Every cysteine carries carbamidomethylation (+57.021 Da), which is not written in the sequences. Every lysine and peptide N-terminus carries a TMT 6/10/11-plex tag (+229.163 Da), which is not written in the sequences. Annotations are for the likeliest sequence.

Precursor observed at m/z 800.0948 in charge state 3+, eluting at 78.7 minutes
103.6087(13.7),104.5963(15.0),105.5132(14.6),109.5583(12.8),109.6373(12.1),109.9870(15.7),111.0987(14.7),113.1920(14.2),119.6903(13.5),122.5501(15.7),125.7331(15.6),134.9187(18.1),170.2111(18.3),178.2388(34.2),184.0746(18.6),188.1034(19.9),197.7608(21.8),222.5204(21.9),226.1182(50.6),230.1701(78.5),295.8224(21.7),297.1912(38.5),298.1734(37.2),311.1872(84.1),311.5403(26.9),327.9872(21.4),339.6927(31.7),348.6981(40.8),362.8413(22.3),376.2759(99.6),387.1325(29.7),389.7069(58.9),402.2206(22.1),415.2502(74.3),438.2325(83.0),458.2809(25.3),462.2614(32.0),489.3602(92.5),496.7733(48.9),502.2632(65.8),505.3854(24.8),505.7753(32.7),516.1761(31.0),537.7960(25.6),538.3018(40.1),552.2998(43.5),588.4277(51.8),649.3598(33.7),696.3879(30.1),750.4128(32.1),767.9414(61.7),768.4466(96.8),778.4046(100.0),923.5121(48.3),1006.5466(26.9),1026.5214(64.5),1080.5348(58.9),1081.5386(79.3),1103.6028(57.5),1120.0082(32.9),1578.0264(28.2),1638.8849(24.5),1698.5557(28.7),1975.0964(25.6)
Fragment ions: [(376.28, "y1 +K"), (489.36, "y2 +I"), (588.43, "y3 +V"), (1006.55, "y6 +CEE"), (1103.60, "y7 +P"), (552.30, "y7 2+"), (458.28, "b2 +LD"), (298.17, "b3 2+ +H"), (696.39, "b4 +T"), (348.70, "b4 2+"), (923.51, "b6 +LN"), (462.26, "b6 2+"), (505.78, "b7 2+ +S"), (415.25, "y5-NH3 2+"), (339.69, "b4-H2O 2+"), (496.77, "b7-H2O 2+"), (387.13, "int(PCE)"), (516.18, "int(PCEE)"), (230.17, "whole tag")]
Proposed sequence: LDHTLNSPTSPCEEVIK, probability 99%
Chemical formula: C98[13C]8H174N24[15N]2O34S | Matched intensity: 37% | Bond coverage: 10 of 16 | Protein: Fibronectin type-III domain-containing protein (PHYHIPL, A0ABI7XZC2) | Residues: 6-22 | Precursor neutral mass: 2397.263 Da | Stretches of unproven order: L1-D2, L5-N6, P8-S10, C12-E14

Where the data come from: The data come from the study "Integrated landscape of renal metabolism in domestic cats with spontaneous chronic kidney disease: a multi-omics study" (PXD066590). The specimen is from Felis catus. Sample conditions: material: kidney medulla. The peptides come from proteins digested with trypsin. Acquired on Orbitrap Fusion Lumos.